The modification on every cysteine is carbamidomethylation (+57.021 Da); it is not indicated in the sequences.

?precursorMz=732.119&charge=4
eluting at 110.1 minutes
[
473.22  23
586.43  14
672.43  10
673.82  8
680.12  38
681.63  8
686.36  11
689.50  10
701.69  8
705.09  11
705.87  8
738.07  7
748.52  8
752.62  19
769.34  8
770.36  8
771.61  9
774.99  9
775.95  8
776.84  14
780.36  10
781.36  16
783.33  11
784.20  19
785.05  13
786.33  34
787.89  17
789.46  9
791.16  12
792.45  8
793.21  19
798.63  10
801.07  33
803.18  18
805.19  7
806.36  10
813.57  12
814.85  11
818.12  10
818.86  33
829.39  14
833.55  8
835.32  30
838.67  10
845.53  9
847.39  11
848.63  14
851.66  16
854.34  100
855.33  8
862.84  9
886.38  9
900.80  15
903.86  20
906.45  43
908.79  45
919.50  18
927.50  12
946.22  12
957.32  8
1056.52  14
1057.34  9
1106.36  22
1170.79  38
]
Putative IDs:
1. DSYGFTPLHFALAEGHPDVGVELVRAGA | very likely, 95%
Modified residues: none
Theoretical neutral mass: 2924.4457 Da
Bond coverage: 9 of 27
Protein match: Ankyrin repeat-containing protein C6C3.08 (SPAC6C3.08, Q10311)
Protein positions: 171-198
Organism: Schizosaccharomyces pombe
Measured neutral mass: 2924.447 Da
Matched peaks: 473.22 y5; 586.43 y6; 786.33 y23+++; 818.86 b23+++; 835.32 y24+++; 845.53 y17++; 854.34 y25+++; 908.79 y26+++; 1056.52 b20++; 1106.36 b21++; 1170.79 b22++

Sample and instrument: Organism: Schizosaccharomyces pombe OY26. The sample: strain: oy26; material: whole cell lysate; extract: in-gel digest with AspN. Proteolysis was carried out with Asp-N. The fragmentation method was CID, and the measurements were made on LTQ Orbitrap Elite. The fragment scans are low resolution (about ±0.5 m/z).